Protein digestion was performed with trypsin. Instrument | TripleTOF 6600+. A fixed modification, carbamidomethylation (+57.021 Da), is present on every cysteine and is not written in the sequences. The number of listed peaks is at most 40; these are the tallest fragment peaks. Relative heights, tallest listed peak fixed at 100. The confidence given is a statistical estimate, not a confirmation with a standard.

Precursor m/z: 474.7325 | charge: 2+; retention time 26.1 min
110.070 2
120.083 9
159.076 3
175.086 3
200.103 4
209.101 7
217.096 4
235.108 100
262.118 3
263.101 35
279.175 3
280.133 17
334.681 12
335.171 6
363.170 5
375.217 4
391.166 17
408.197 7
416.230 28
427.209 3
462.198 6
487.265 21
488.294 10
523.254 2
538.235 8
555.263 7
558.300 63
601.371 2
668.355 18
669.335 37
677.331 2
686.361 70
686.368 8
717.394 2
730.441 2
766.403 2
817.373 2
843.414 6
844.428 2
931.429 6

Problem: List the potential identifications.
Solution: DFQAAHFL
Confidence: 99%
Next best: nothing close

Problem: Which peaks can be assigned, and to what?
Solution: 279.175 y(2) | 416.230 y(3) | 487.265 y(4) | 558.300 y(5) | 686.361 y(6) | 263.101 b(2) | 391.166 b(3) | 462.198 b(4) | 817.373 b(7) | 669.335 y(6)-NH3 | 335.171 y(6)-NH3(2+) | 235.108 a(2) | 363.170 a(3) | 200.103 internal QA | 209.101 internal AH | 408.197 internal QAAH | 427.209 internal AAHF | 110.070 imm(H) | 120.083 imm(F)

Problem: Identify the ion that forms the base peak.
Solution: m/z 235.108 is identified as a(2), representing the first 2 residues (DF), charge 1+, minus CO.

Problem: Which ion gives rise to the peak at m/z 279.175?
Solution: The m/z 279.175 peak is y(2), meaning the last 2 residues (FL), charge 1+.

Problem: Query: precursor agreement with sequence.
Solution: Against the calculated m/z of 474.7323, the error is +0.3 ppm.

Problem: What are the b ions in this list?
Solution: b2, b3, b4 and b7.